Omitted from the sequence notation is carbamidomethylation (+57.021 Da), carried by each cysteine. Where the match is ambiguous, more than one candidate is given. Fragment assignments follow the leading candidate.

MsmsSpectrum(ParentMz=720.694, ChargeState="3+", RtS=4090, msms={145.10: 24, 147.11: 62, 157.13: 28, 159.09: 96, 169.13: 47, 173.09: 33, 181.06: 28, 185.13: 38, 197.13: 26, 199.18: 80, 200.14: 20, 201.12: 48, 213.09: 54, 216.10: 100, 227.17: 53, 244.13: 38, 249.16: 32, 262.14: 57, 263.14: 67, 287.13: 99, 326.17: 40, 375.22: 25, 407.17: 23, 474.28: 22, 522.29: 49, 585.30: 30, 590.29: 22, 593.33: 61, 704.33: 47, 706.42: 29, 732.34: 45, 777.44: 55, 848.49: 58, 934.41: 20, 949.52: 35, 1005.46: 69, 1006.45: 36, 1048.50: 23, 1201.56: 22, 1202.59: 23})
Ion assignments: y1 +K (147.11), y2 +D (262.14), y3 +L (375.22), y4 +F (522.29), y5 +A (593.33), y6 +I (706.42), y7 +A (777.44), y8 +A (848.49), y9 +T (949.52), b2 +SQ (216.10), b3 +A (287.13), b6 +LNA (585.30), y2-H2O (244.13)
Peptide: SQALNAFGSGDYTAAIAFLDK
Confidence: high
Could also be: nothing close
Mods: none; Calculated mass: 2159.0535 Da; Bond coverage: 12 of 20; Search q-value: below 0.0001; Source protein: DnaJ homolog subfamily C member 3 (DNAJC3, Q13217); Taxon: Homo sapiens; Order not shown by the fragments: S1-Q2, L4-A6, F7-Y12

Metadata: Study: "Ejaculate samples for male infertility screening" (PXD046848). Material from Homo sapiens was analysed. Conditions of this sample: material: spermatozoa; clinical group: healthy normozoospermic fertile. Protease used: trypsin. MS/MS acquired on Q Exactive HF.